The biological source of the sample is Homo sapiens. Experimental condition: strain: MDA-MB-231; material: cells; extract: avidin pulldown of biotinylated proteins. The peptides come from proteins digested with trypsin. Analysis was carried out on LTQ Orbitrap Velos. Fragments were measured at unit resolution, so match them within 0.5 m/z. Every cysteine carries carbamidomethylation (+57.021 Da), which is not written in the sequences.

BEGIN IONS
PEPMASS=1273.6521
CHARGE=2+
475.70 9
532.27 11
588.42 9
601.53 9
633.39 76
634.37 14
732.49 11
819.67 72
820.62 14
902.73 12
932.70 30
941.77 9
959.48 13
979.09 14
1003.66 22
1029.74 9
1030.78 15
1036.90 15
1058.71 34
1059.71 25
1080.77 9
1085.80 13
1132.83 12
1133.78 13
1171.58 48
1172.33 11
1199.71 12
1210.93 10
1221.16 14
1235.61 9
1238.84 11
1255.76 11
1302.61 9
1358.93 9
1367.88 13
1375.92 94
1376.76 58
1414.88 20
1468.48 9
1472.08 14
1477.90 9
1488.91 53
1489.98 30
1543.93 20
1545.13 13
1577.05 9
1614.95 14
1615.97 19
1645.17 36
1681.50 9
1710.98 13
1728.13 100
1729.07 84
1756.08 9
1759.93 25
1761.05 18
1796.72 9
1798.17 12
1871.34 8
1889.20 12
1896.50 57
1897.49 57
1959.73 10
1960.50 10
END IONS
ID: (ac)-FLTALAQDGVINEEALSVTELDR
Posterior probability: 0.90
Alternatives: none close
Monoisotopic mass: 2545.2912 Da; Precursor mass error: -0.6 ppm; Cleavages seen: 14 of 22; From protein: Programmed cell death 6-interacting protein (PDCD6IP, Q8WUM4); Position in protein: 584-606; Species: Homo sapiens; Measured neutral mass: 2545.290 Da
Peak assignments: y4 532.27, b5 588.42, y5 633.39, y5 iso1 634.37, y6 732.49, y7 819.67, y7 iso1 820.62, b8 902.73, y8 932.70, b9-H2O 941.77, b9 959.48, y9 1003.66, a10 1030.78, y19²⁺ 1036.90, b10 1058.71, b10 iso1 1059.71, y10 1132.83, b11 1171.58, y12 1375.92, y12 iso1 1376.76, b13 1414.88, y13 1488.91, y13 iso1 1489.98, b14 1543.93, b14 iso1 1545.13, b15 1614.95, y15 1645.17, b16-NH3 1710.98, b16 1728.13, b16 iso1 1729.07, y16 1759.93, y16 iso1 1761.05, b17-NH3 1798.17